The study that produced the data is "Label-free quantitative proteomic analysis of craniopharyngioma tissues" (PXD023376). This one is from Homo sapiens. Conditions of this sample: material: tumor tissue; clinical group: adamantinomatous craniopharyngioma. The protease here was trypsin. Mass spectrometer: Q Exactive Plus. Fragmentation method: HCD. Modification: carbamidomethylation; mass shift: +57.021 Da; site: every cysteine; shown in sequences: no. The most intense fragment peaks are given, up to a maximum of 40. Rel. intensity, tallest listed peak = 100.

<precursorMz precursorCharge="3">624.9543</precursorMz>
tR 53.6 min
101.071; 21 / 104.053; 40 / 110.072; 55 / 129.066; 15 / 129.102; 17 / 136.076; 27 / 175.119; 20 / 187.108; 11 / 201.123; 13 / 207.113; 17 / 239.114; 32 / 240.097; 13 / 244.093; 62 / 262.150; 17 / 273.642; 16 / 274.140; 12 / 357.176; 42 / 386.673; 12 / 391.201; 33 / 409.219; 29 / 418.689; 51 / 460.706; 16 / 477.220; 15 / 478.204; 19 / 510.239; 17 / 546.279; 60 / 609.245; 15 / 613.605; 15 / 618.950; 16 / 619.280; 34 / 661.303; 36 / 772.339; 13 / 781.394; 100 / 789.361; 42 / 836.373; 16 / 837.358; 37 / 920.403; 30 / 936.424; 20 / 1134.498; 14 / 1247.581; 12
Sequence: QQTHMLDVMQDHFSR
Match probability: 99%
Modified residues: none; Chemical formula: C78H121N25O25S2; Monoisotopic mass: 1871.8407 Da; Share of listed intensity explained: 71%; Bonds covered: 10 of 14; From protein: Clusterin (CLU, P10909); Species: Homo sapiens
Fragment ions:
101.071; 21 = a1 / 104.053; 40 = imm(M) / 110.072; 55 = imm(H) / 129.066; 15 = unassigned / 129.102; 17 = unassigned / 136.076; 27 = unassigned / 175.119; 20 = y1 / 187.108; 11 = unassigned / 201.123; 13 = unassigned / 207.113; 17 = unassigned / 239.114; 32 = b2-H2O / 240.097; 13 = b2-NH3 / 244.093; 62 = int(QD) / 262.150; 17 = y2 / 273.642; 16 = y4 2+ / 274.140; 12 = unassigned / 357.176; 42 = unassigned / 386.673; 12 = y6-NH3 2+ / 391.201; 33 = unassigned / 409.219; 29 = y3 / 418.689; 51 = b7-H2O 2+ / 460.706; 16 = y7 2+ / 477.220; 15 = unassigned / 478.204; 19 = b4-NH3 / 510.239; 17 = y8 2+ / 546.279; 60 = y4 / 609.245; 15 = b5-NH3 / 613.605; 15 = unassigned / 618.950; 16 = prec-H2O 3+ / 619.280; 34 = prec-NH3 3+ / 661.303; 36 = y5 / 772.339; 13 = y6-NH3 / 781.394; 100 = unassigned / 789.361; 42 = y6 / 836.373; 16 = b7-H2O / 837.358; 37 = b7-NH3 / 920.403; 30 = y7 / 936.424; 20 = b8-NH3 / 1134.498; 14 = y9 / 1247.581; 12 = y10